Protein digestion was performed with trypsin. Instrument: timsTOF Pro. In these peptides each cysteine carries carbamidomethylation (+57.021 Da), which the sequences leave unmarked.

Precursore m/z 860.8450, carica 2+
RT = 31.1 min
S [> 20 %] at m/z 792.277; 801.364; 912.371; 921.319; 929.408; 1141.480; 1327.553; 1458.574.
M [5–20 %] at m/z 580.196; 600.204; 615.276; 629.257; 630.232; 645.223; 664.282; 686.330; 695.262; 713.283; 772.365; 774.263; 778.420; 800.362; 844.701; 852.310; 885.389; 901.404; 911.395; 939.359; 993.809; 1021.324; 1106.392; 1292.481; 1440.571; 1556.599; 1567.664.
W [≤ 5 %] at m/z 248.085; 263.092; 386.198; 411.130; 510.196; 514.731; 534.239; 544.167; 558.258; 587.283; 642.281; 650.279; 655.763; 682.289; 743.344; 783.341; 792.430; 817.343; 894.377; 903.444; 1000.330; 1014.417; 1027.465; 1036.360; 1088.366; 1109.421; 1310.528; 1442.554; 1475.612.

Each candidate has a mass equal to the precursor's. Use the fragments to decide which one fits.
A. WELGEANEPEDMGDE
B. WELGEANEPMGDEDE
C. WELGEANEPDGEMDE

C. How many b and y ions match? 9 for A, 9 for B and 12 for C.

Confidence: secure
Fragment matches: [(263.092, "y2"), (580.196, "y5"), (792.277, "y7"), (921.319, "y8"), (1106.392, "y10"), (1292.481, "y12"), (615.276, "b5"), (686.330, "b6"), (800.362, "b7"), (929.408, "b8"), (1141.480, "b10"), (1327.553, "b12"), (1458.574, "b13"), (774.263, "y7-H2O"), (1088.366, "y10-H2O"), (783.341, "b7-NH3"), (911.395, "b8-H2O"), (912.371, "b8-NH3"), (1310.528, "b12-NH3"), (1440.571, "b13-H2O"), (1556.599, "b14-NH3"), (587.283, "a5"), (772.365, "a7"), (852.310, "precursor-NH3 2+"), (645.223, "int PDGEMD")]